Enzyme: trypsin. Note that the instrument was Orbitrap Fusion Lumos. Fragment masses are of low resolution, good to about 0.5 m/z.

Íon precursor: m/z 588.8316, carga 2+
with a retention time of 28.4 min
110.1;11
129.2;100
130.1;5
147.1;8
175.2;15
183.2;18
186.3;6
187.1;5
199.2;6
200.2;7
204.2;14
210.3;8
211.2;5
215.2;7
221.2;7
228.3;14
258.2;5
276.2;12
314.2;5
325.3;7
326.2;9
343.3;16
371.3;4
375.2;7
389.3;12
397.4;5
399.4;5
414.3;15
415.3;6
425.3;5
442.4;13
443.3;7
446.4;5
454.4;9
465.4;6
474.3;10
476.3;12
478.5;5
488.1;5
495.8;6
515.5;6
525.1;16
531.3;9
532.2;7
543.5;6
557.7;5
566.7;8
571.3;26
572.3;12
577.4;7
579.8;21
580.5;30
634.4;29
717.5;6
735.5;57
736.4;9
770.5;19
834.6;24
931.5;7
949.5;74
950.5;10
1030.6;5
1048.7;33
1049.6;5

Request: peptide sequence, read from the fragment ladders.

Since the precursor at m/z 588.8316 has charge 2+, its neutral mass is 1175.649 Da.

y ladder from the C-terminus, baseline water + proton = 19.018:
y1 147.1: +128.1 = K/Q
y2 204.2: +57.1 = G
y3 389.3: +185.1 = K(+57.02)
y4 476.3: +87.0 = S
y5 577.4: +101.1 = T
y6 634.4: +57.0 = G
y7 735.5: +101.1 = T
y8 834.6: +99.1 = V
y9 949.5: +114.9 = D
y10 1048.7: +99.2 = V
How far from the last y ion to MH+? 128.0 = K/Q

Here is the b series, read from the N-terminus and starting from a proton (1.007):
b2 228.3: +227.3 = a gap that may be A + R, or K/Q + V, or L/I + N (this step gives no order)
b3 343.3: +115.0 = D
b4 442.4: +99.1 = V
b5 543.5: +101.1 = T

Peptide match KVDVTGTSK(+57.02)GK; calc. mass 1175.651 Da. These steps cannot tell K from Q.

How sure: 90%
Explained peaks:
- y1, 147.1
- y2, 204.2
- y3, 389.3
- y4, 476.3
- y5, 577.4
- y6, 634.4
- y7, 735.5
- y8, 834.6
- y9, 949.5
- y10, 1048.7
- y10^2+, 525.1
- b2, 228.3
- b3, 343.3
- b4, 442.4
- b5, 543.5
- y1-18, 129.2
- y2-18, 186.3
- y3-18, 371.3
- y7-18, 717.5
- y9-18, 931.5
- b2-18, 210.3
- b3-18, 325.3
- b3-17, 326.2
- b4-17, 425.3
- b8-18, 770.5
- a2, 200.2
- a4, 414.3
- a5, 515.5
- parent-18^2+, 579.8
- y7 13C, 736.4
- y9 13C, 950.5
- y10 13C, 1049.6